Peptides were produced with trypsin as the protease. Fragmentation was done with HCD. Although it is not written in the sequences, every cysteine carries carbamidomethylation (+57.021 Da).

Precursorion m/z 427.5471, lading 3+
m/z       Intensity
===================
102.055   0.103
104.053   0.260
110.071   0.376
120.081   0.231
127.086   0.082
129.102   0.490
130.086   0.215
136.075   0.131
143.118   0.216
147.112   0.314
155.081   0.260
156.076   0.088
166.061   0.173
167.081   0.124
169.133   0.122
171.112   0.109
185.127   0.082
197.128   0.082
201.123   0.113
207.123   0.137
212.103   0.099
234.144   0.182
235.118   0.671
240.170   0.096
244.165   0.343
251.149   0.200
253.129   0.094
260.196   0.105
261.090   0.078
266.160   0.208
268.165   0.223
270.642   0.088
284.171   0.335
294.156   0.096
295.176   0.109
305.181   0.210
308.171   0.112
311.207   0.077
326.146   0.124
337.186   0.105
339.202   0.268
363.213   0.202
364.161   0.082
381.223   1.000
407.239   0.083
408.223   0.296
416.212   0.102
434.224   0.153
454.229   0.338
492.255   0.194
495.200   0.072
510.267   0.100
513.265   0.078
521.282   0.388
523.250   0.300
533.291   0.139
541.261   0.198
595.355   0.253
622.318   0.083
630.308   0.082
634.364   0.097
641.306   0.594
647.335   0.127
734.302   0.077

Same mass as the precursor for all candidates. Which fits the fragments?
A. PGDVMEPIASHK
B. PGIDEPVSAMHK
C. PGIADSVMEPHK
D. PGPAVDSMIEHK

PGIADSVMEPHK, labeled C. Matches among the b and y ions: 3 for A, 4 for B, 10 for C and 3 for D.

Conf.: very strong
Ions assigned: y3 (381.223) | internal PH (235.118) | y5 (641.306) | y1-H2O (129.102) | imm H (110.071) | b5 (454.229) | y2 (284.171) | y1 (147.112) | b6-H2O (523.250) | b4 (339.202) | b2 (155.081) | imm M (104.053) | b3 (268.165) | internal GI-CO (143.118) | y1-NH3 (130.086) | y2-H2O (266.160) | y3-H2O (363.213) | b6 (541.261) | y4-H2O (492.255) | internal PH-CO (207.123) | internal GI (171.112) | imm E (102.055) | y4 (510.267) | a3 (240.170) | b7-H2O (622.318) | internal EPH (364.161) | a2 (127.086) | internal IA (185.127) | internal ME (261.090) | a6 (513.265) | a4 (311.207) | internal MEPH (495.200)